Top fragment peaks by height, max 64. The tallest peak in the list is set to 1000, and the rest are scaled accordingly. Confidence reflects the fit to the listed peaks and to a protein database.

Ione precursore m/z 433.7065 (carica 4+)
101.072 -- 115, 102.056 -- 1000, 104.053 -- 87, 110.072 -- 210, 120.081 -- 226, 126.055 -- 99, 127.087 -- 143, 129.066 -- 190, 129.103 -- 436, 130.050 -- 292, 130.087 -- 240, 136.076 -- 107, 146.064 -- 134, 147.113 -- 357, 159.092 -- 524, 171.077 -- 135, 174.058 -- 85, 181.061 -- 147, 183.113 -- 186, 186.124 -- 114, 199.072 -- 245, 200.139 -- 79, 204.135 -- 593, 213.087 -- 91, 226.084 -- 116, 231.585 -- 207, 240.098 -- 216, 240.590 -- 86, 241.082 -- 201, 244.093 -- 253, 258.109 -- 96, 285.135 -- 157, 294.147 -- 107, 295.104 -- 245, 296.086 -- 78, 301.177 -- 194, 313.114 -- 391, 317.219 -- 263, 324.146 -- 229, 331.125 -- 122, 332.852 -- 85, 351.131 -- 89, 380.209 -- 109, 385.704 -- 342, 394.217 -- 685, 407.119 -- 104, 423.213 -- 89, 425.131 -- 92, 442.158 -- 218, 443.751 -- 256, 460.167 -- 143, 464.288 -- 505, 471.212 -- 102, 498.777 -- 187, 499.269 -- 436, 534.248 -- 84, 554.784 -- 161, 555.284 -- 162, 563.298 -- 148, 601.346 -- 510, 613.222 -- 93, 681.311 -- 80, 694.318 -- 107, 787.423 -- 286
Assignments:
147.113  y1 +K
204.135  y2 +G
317.219  y3 +L
464.288  y4 +F
601.346  y5 +H
301.177  y5 2+
787.423  y6 +W
394.217  y6 2+
443.751  y7 2+ +V
331.125  b3 +ESN
460.167  b4 +E
129.103  y1-H2O
130.087  y1-NH3
186.124  y2-H2O
385.704  y6-NH3 2+
499.269  y8-NH3 2+
563.298  y9-H2O 2+
199.072  b2-H2O
313.114  b3-H2O
442.158  b4-H2O
102.056  a1
226.084  int. NE-H2O
240.098  int. EQ-H2O
244.093  int. NE
258.109  int. EQ
285.135  int. HF
324.146  int. WH
423.213  int. VWH
471.212  int. WHF
101.072  immonium Q
110.072  immonium H
120.081  immonium F
159.092  immonium W
Candidate sequences:
1. ESNEEEQVWHFLGK (prob. 0.99)
Mods: none
Molecular formula: C77H110N20O26
Theoretical neutral mass: 1730.7900 Da
Share of listed intensity explained: 71%
Taxon: Homo sapiens
Residues whose order the peaks leave open: E1-N3, E5-Q7

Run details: The biological material was derived from Homo sapiens. Conditions of this sample: material: colorectal tissue, microdissected cells (FFPE); clinical group: adenoma. Cleavage enzyme: trypsin. Fragmentation = HCD.